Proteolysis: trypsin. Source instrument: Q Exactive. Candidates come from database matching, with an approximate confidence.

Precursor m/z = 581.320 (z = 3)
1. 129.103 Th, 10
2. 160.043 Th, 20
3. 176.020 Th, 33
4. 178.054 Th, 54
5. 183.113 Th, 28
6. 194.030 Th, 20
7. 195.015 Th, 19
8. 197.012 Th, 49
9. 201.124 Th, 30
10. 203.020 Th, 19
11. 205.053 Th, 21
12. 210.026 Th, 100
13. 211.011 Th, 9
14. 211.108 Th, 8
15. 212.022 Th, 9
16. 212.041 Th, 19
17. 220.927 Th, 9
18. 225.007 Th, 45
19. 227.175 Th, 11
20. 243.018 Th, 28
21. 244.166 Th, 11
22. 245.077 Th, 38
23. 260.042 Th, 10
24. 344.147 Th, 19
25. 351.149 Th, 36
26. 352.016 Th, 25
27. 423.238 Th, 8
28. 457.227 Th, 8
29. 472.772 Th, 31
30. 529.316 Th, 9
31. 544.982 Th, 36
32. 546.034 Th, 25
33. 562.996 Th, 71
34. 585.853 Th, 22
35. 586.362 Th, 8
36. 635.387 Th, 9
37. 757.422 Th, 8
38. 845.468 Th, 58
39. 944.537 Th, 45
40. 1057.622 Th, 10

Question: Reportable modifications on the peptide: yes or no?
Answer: No.

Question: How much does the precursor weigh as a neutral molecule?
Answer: It is 1740.938 Da, since (m/z − 1.00728) × 3 gives that value.

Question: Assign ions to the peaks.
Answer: 244.166: y2; 845.468: y8; 423.238: y8++; 944.537: y9; 472.772: y9++; 1057.622: y10; 529.316: y10++; 585.853: y11++; 635.387: y12++; 757.422: y14++; 344.147: b3; 129.103: y1-H2O; 211.108: b2-H2O; 201.124: a2; 457.227: int(DEVL)

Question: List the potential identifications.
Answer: EVDEVLLVGGMTRVPK
Posterior probability: 99%
Also possible: none close